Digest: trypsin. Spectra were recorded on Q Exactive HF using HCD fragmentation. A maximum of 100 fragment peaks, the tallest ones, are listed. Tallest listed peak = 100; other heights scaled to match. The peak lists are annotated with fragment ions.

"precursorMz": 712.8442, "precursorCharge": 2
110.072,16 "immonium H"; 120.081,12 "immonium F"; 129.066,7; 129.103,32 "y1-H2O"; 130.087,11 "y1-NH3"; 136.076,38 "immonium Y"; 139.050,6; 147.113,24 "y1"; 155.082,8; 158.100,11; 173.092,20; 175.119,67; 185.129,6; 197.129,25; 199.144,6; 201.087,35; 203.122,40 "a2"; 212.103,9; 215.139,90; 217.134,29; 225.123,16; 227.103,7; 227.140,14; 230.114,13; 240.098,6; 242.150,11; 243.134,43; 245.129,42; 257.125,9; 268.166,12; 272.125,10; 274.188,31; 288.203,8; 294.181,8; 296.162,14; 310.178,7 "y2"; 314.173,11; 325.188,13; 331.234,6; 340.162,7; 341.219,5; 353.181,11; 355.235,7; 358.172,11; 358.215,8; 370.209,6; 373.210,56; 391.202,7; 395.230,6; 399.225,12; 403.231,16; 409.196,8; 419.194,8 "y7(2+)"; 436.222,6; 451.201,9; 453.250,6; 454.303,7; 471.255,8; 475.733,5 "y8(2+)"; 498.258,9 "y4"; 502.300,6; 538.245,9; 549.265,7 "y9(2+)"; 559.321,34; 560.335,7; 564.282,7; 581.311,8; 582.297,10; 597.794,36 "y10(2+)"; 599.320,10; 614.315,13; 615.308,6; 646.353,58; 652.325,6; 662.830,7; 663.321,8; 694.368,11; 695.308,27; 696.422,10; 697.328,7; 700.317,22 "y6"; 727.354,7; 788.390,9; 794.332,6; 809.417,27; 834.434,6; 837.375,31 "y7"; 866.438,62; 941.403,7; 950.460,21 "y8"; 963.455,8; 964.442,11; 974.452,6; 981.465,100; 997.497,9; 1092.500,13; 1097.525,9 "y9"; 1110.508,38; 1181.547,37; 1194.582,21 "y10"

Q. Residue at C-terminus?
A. Lysine [K].

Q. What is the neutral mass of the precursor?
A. 1423.674 Da, from (m/z − 1.00728) × 2.

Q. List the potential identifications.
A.
  MVPFLHSDSTYK | fairly high, 90%
Likely interfering peptide: ELAEDGYSGVEVR, 2+, precursor 712.34. Ions: y1 175.119, b2 243.134, y2 274.188, b3 314.173, y3 403.231, y4 502.300, y5 559.321, y6 646.353, y7 809.417, y8 866.438, y9 981.465, y10 1110.508, y11 1181.547